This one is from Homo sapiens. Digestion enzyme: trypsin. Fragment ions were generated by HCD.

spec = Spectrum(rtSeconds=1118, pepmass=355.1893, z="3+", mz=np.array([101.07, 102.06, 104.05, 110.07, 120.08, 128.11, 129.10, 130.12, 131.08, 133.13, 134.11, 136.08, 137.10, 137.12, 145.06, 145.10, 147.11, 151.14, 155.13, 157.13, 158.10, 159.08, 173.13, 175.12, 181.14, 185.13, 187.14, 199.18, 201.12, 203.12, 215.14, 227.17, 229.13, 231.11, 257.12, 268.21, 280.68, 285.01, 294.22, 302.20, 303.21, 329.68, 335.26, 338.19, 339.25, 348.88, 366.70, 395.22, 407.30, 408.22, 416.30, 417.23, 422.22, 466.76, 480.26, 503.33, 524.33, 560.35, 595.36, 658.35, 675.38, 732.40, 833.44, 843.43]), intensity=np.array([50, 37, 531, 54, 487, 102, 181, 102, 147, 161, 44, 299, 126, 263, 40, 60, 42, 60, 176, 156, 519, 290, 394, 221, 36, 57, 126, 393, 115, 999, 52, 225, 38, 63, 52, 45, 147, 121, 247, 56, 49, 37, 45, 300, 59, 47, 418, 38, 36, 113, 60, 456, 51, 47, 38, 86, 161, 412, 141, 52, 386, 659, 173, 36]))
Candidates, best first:
* MVTGN[Deamidated]GSLKR [99%]
PTMs: deamidation on N5
Calculated monoisotopic mass: 1062.5492 Da
Precursor mass error: -2.9 ppm
Matched intensity: 55%
Neutral mass: 1062.546 Da
Order taken from the database: none
Peak identities: 175.12 -> y1+, 303.21 -> y2+, 416.30 -> y3+, 503.33 -> y4+, 560.35 -> y5+, 280.68 -> y5++, 675.38 -> y6+, 338.19 -> y6++, 732.40 -> y7+, 366.70 -> y7++, 833.44 -> y8+, 417.23 -> y8++, 466.76 -> y9++, 231.11 -> b2+, 658.35 -> y6-NH3+, 408.22 -> y8-H2O++, 203.12 -> a2+, 131.08 -> int(TG-CO), 145.06 -> int(GS), 159.08 -> int(TG), 173.13 -> int(VT-CO), 201.12 -> int(VT), 104.05 -> Imm-M